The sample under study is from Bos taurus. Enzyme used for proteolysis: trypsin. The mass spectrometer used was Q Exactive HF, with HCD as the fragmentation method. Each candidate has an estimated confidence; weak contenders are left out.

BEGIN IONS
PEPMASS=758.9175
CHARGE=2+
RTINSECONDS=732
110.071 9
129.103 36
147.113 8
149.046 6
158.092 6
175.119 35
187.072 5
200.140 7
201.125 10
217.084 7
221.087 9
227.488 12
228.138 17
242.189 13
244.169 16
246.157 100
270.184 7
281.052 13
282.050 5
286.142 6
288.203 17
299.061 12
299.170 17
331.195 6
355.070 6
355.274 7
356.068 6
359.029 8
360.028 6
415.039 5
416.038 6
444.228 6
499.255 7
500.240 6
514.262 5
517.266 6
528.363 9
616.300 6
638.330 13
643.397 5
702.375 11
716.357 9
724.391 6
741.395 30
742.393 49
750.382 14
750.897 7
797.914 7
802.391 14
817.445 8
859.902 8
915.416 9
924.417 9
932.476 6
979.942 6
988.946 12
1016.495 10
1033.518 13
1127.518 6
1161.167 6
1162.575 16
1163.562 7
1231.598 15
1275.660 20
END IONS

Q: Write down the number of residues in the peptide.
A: It has 13 residues.

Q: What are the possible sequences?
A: LKIETDKENAEVK
Confidence in the match: firm, 99%

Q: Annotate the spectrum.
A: 129.103 -> y1-18; 147.113 -> y1; 242.189 -> b2; 355.274 -> b3; 517.266 -> y9(2+); 638.330 -> y11(2+); 702.375 -> y12(2+); 817.445 -> y7; 932.476 -> y8; 1016.495 -> y9-17; 1033.518 -> y9; 1162.575 -> y10; 1275.660 -> y11

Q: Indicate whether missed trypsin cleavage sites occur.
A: 2 found, after K2 and K7.

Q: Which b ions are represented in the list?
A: b2 and b3.